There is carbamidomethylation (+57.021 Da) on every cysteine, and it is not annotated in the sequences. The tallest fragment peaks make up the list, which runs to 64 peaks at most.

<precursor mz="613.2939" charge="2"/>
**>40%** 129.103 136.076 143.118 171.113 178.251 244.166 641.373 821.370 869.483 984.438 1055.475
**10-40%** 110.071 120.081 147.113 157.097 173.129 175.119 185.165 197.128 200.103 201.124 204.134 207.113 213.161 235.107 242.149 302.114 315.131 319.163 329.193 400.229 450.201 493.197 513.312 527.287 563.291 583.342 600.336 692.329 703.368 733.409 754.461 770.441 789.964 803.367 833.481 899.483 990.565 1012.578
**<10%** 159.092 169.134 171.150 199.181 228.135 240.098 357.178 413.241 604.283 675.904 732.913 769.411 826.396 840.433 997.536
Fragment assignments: [(147.113, "y1 +K"), (204.134, "y2 +G"), (319.163, "y3 +N(deam)"), (450.201, "y4 +M"), (563.291, "y5 +I"), (692.329, "y6 +E"), (821.370, "y7 +E"), (984.438, "y8 +Y"), (1055.475, "y9 +A"), (171.113, "b2 +AV"), (242.149, "b3 +A"), (129.103, "y1-H2O"), (803.367, "y7-H2O"), (143.118, "a2"), (604.283, "precursor-H2O++"), (493.197, "internal AYEE"), (136.076, "Y immonium")]
Sequence: AVAYEEIMN(deam)GK 0.99
Molecular formula: C53H84N12O19S
Calculated mass: 1224.5696 Da
Backbone bonds with an ion: 9 of 10
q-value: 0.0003
Neutral mass: 1224.573 Da
Order not fixed by the main ion series: A1-V2

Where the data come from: The sample material stems from Moorella thermoacetica ATCC 39073. Sample details: strain: ATCC 39073. The digest was prepared with trypsin. The instrument was Orbitrap Fusion Lumos, and the fragmentation method was HCD.